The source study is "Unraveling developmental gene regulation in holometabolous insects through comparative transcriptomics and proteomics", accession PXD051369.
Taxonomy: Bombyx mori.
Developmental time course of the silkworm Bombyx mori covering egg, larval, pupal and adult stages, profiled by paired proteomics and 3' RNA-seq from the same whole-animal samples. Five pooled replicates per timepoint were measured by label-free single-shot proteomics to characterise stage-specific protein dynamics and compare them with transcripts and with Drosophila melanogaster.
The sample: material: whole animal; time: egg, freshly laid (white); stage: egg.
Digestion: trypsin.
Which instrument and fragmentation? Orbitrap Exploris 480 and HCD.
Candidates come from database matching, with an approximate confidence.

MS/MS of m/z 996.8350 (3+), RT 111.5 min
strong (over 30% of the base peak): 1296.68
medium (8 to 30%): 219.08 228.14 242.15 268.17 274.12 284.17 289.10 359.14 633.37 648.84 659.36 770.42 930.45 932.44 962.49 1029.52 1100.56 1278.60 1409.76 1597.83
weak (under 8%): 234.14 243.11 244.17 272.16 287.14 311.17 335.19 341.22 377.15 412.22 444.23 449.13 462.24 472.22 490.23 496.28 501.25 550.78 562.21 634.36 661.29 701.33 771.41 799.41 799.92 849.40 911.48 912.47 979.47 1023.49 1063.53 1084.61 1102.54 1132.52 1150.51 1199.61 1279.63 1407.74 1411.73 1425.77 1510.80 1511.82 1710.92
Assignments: 1296.68 is y13; 648.84 is y13++; 930.45 is y9; 1100.56 is y11; 359.14 is b4-H2O; 289.10 is internal C(cam)Q; 1597.83 is y16; 219.08 is b2; 1029.52 is y10; 770.42 is y8; 1409.76 is y14; 268.17 is internal PVA; 228.14 is internal VQ; 274.12 is internal LC(cam); 242.15 is internal QL; 1150.51 is b10; 449.13 is internal C(cam)QC(cam); 490.23 is b5; 234.14 is y2; 462.24 is a5; 335.19 is y3; 377.15 is b4; 1510.80 is y15; 472.22 is b5-H2O; 1279.63 is y13-NH3; 1132.52 is b10-H2O; 1710.92 is y17; 911.48 is y18-NH3++; 550.78 is y11++; 799.41 is y16++; 1199.61 is y12; 341.22 is internal LVQ; 501.25 is internal QC(cam)LV; 272.16 is internal TGL
Shortlist:
  SMTGLC(cam)QC(cam)LVQLSTLPVAVC(cam)HGAGLTSK, probability 99%
Molecular formula: C125H214N36O40S4
Monoisotopic mass: 2987.4701 Da
Mass error: +4.4 ppm
Matched intensity: 69%
Bond coverage: 16 of 27
Stretches of unproven order: S1-M2, T3-G4, C6-V10, H21-L25, S27-K28